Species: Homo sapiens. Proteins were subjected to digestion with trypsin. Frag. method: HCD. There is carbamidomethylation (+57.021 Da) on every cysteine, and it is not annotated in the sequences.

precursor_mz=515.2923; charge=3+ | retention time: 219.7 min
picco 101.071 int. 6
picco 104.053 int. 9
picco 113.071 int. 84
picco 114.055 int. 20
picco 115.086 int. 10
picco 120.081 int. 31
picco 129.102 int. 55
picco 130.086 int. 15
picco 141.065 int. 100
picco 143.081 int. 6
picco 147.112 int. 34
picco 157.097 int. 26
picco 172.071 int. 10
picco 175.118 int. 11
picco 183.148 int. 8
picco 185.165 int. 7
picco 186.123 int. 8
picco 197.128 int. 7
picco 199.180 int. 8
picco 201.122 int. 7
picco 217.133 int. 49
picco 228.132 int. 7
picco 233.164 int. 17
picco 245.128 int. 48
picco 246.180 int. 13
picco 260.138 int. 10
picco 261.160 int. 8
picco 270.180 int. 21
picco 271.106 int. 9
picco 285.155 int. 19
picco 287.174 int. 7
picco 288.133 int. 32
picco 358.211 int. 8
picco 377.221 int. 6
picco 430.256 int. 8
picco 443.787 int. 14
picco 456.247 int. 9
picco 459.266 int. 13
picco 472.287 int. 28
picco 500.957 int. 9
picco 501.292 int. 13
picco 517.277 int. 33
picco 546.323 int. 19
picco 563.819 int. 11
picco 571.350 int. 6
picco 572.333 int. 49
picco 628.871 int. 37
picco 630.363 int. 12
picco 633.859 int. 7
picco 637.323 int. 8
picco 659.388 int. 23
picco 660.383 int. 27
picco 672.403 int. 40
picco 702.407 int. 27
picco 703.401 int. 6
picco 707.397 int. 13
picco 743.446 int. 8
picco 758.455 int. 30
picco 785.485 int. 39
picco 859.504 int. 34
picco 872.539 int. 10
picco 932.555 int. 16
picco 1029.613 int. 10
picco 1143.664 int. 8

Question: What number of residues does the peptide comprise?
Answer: Residue count: 14.

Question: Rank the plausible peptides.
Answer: [Carbamyl]-PFLNGLTGKPVMVK (high)

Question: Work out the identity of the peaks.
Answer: 141.07 b1, 113.07 a1, 129.10 y1-H2O, 572.33 y11++, 628.87 y12++, 147.11 y1, 859.50 y8, 288.13 b2, 120.08 immonium F, 758.46 y7, 702.41 y13++, 285.16 int(LNG), 233.16 int(FL-CO), 130.09 y1-NH3, 459.27 y4-NH3, 246.18 y2, 563.82 y11-NH3++, 260.14 a2, 172.07 int(NG), 1029.61 y10, 104.05 immonium M, 261.16 int(FL), 430.26 y8++, 186.12 int(GK), 197.13 int(PV), 287.17 y5++, 228.13 int(LN), 377.22 y3

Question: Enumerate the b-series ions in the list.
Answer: b1 and b2.

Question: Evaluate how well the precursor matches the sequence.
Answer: Compared with the calculated m/z (515.2937), the error amounts to -2.7 ppm.

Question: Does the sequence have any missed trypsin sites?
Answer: No missed sites.